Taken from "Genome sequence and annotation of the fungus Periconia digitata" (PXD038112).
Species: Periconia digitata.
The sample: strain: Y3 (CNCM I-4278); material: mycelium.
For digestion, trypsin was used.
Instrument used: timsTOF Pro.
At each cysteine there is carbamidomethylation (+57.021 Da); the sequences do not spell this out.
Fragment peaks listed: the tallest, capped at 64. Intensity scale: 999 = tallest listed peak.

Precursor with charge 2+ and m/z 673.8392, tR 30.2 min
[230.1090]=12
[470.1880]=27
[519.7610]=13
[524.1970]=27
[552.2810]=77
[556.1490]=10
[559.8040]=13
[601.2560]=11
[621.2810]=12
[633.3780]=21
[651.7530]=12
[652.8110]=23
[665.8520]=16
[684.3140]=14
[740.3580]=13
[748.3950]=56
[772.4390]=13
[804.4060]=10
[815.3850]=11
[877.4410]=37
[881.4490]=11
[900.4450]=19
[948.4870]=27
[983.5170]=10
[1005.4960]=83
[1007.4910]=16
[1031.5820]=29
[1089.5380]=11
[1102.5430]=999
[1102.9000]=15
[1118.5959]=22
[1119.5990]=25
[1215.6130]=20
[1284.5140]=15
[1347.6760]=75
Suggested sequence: MLPGAEDTIIMR (almost certain, 99%)
Molecular formula: C57H99N15O18S2 | Monoisotopic mass: 1345.6734 Da | Error: -7.1 ppm | Share of listed intensity explained: 70% | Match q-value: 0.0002 | Source protein: ELYS-like domain-containing protein (PDIGIT_LOCUS12060, A0A9W4UP78) | Protein positions: 273-284 | Organism: Periconia digitata | Measured neutral mass: 1345.664 Da | Residues whose order the peaks leave open: T8-R12
Ions assigned: 470.19 int(PGAED); 633.38 y5; 748.40 y6; 877.44 y7; 948.49 y8; 1005.50 y9; 1102.54 y10; 1215.61 y11